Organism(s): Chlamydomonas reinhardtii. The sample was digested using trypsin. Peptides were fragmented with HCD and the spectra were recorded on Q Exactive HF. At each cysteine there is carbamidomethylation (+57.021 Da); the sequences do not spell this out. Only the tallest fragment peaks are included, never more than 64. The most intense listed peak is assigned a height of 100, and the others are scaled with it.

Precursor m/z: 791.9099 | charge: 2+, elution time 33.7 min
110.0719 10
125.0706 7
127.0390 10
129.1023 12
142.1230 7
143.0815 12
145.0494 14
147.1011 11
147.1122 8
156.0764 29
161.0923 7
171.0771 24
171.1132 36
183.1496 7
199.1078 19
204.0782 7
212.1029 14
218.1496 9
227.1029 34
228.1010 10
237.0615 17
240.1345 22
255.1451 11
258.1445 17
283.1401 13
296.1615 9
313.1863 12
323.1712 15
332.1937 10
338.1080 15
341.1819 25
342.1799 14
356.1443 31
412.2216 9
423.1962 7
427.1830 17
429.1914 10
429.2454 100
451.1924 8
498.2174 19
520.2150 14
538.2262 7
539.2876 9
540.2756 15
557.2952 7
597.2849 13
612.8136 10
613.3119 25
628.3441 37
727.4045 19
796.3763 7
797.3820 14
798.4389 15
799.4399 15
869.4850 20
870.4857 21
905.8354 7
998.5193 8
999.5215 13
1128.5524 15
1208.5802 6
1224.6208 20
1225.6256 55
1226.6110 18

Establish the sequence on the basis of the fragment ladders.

Taking the precursor at m/z 791.9099 with its charge of 2+, we get a neutral mass of 1581.805 Da.

y ladder from the C-terminus, baseline water + proton = 19.018:
y1 147.1122: +128.0944 = K
y2 218.1496: +71.0374 = A
y3 332.1937: +114.0441 = N
y4 429.2454: +97.0517 = P
y5 557.2952: +128.0498 = Q
y6 628.3441: +71.0489 = A
y7 727.4045: +99.0604 = V
y8 798.4389: +71.0344 = A
y9 869.4850: +71.0461 = A
y10 998.5193: +129.0343 = E
y12 1224.6208: +226.1015 = possibly E + P (order not shown)
Going from the last y ion to the whole peptide (MH+): 358.19 = a gap, not read here

Beginning at a proton (1.007), read the b ions from the N-terminus:
b2 171.1132: +170.1059 = possibly A + V, or G + L/I (order not shown)
b3 258.1445: +87.0313 = S

Across the two ladders, b 258.1445 to the complement of y 1224.6208: 101.05 = T

So far the sequence reads [170.1059 Da]ST[226.1015 Da]EAAVAQPNAK, with masses in place of the unread parts.

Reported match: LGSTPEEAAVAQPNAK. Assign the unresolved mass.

170.1059 Da is LG, whose residues add up to 170.106.
226.1015 Da is PE, whose residues add up to 226.095.
Whole peptide: calculated 1581.800 Da, measured 1581.805.

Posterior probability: 0.99
Labelled peaks:
129.1023 y_1-H2O
147.1122 y_1
171.1132 b_2
218.1496 y_2
240.1345 b_3-H2O
258.1445 b_3
283.1401 internal PNA
313.1863 internal AAVA
332.1937 y_3
341.1819 b_4-H2O
356.1443 internal PEE
412.2216 y_4-NH3
427.1830 internal PEEA
429.2454 y_4
498.2174 internal PEEAA
540.2756 y_5-NH3
557.2952 y_5
597.2849 internal PEEAAV
612.8136 y_12(2+)
628.3441 y_6
727.4045 y_7
798.4389 y_8
799.4399 y_8 13C
869.4850 y_9
870.4857 y_9 13C
998.5193 y_10
1224.6208 y_12